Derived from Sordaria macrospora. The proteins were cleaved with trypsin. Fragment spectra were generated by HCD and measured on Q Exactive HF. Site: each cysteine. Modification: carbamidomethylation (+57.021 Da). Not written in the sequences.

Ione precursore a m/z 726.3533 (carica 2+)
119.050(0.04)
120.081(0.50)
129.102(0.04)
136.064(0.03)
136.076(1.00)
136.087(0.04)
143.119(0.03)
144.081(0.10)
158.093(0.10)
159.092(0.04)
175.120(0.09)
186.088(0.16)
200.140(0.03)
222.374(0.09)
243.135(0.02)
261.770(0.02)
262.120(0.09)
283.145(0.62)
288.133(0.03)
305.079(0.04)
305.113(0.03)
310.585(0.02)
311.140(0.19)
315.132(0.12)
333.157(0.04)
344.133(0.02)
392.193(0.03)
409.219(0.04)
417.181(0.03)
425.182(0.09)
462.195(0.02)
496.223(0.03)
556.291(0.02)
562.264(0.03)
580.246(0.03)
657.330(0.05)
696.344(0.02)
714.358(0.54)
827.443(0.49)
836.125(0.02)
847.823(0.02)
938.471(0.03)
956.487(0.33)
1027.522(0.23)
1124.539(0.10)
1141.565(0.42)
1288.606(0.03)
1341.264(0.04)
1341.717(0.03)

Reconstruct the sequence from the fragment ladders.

Taking the precursor at m/z 726.3533 with its charge of 2+, we get a neutral mass of 1450.692 Da.

y ladder as read from the C-terminus, with water plus a proton (19.018) as the base:
y1 175.120: +156.102 = R
y3 409.219: +234.099 = possibly A + Y, or F + S, or H + P
y4 556.291: +147.072 = F
y5 657.330: +101.039 = T
y6 714.358: +57.028 = G
y7 827.443: +113.085 = L/I
y8 956.487: +129.044 = E
y9 1027.522: +71.035 = A
y10 1141.565: +114.043 = N
Between the last y ion and the whole peptide (MH+): 310.13 = possibly F + Y

Reading the b ions from the N-terminus, with a proton (1.007) as the start:
b2 311.140: +310.133 = possibly F + Y
b3 425.182: +114.042 = N
b4 496.223: +71.041 = A

Partial sequence: <gap 310.133>NAELGTF<gap 234.099>R. L is written for L/I.

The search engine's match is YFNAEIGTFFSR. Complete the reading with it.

The gap of 310.133 is YF, calculated 310.132.
The gap of 234.099 is FS, calculated 234.100.
Calculated mass 1450.688 Da; observed 1450.692 Da.

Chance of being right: 0.99
Fragment ions: y1+ (175.120) | y3+ (409.219) | y4+ (556.291) | y5+ (657.330) | y6+ (714.358) | y7+ (827.443) | y8+ (956.487) | y9+ (1027.522) | y10+ (1141.565) | b2+ (311.140) | b3+ (425.182) | b4+ (496.223) | y1-NH3+ (158.093) | y3-NH3+ (392.193) | y6-H2O+ (696.344) | y8-H2O+ (938.471) | y10-NH3+ (1124.539) | a2+ (283.145) | internal NA (186.088) | internal EI (243.135) | internal FN (262.120) | internal NAE (315.132) | internal FNA (333.157) | imm. F (120.081) | imm. Y (136.076)